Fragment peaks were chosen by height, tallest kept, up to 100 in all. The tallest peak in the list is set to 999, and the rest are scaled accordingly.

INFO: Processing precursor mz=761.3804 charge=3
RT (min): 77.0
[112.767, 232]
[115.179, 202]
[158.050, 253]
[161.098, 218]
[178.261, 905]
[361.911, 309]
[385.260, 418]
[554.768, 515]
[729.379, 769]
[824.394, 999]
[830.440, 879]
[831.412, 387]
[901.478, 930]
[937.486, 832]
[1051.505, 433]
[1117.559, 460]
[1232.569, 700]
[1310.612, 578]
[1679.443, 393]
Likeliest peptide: HLTSQEQLLDSEATSQEPLR 0.90
Modified residues: none | Chemical formula: C95H156N28O37 | Monoisotopic mass: 2281.1186 Da | Precursor mass error: +0.3 ppm | Matched intensity: 57% | Cleavages seen: 8 of 19 | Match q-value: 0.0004 | Neutral mass: 2281.119 Da | Order not shown by the fragments: H1-Q7, S11-E12, S15-E17, P18-R20
Fragment annotation: y3 (385.260), y6 (729.379), b7 (824.394), y7 (830.440), y8 (901.478), b8 (937.486), y10 (1117.559), y11 (1232.569)

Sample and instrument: Sample details: organism: Saccharomyces cerevisiae. Digestion enzyme: trypsin. Frag. method: HCD.